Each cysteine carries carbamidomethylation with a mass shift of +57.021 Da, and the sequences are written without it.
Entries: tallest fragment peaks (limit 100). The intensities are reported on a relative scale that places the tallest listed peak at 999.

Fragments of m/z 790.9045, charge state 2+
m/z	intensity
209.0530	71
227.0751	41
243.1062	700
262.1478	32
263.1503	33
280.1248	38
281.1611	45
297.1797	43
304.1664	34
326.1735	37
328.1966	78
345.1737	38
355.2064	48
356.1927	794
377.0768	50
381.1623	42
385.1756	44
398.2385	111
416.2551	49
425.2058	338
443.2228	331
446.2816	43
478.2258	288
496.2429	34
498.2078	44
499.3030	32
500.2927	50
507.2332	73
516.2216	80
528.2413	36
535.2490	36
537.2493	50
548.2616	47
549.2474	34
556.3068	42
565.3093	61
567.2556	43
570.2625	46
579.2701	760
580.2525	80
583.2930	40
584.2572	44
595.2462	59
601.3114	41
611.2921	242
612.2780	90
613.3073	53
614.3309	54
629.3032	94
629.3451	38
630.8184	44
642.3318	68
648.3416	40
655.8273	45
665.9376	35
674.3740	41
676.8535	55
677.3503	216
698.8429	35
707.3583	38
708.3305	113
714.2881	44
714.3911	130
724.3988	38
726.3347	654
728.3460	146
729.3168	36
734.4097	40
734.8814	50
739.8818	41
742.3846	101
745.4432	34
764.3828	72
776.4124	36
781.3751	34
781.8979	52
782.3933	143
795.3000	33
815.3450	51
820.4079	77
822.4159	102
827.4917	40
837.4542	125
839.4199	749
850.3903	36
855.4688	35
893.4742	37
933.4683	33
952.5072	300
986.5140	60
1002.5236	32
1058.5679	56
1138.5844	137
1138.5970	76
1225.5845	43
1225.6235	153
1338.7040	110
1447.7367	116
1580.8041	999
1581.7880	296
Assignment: NQISWLLFTTDSR
Reliability: confident
Modifications: none; Monoisotopic mass: 1579.7995 Da; Precursor error: -3.2 ppm; Intensity explained: 65%; Bonds covered: 9 of 12; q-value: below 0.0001; Protein match: Replication factor C subunit 2 (RFC2, P40348); Organism: Saccharomyces cerevisiae; Measured neutral mass: 1579.794 Da; Residues whose order the peaks leave open: N1-Q2, T10-D11, S12-R13
Peak annotations: 262.1478 [y(2)+], 478.2258 [y(4)+], 579.2701 [y(5)+], 726.3347 [y(6)+], 839.4199 [y(7)+], 952.5072 [y(8)+], 1138.5844 [y(9)+], 1225.6235 [y(10)+], 613.3073 [y(10)++], 1338.7040 [y(11)+], 243.1062 [b(2)+], 356.1927 [b(3)+], 443.2228 [b(4)+], 629.3032 [b(5)+], 742.3846 [b(6)+], 855.4688 [b(7)+], 1002.5236 [b(8)+], 708.3305 [y(6)-H2O+], 425.2058 [b(4)-H2O+], 611.2921 [b(5)-H2O+], 612.2780 [b(5)-NH3+], 837.4542 [b(7)-H2O+], 328.1966 [a(3)+], 714.3911 [a(6)+], 781.8979 [parent-H2O++], 782.3933 [parent-NH3++], 1580.8041 [parent+]

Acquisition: The specimen is from Saccharomyces cerevisiae. The sample: strain: BY4741; material: isolated vacuoles; genotype: vps35 deletion; time: stationary phase. Digestion of the proteins employed trypsin. The instrument was timsTOF Pro.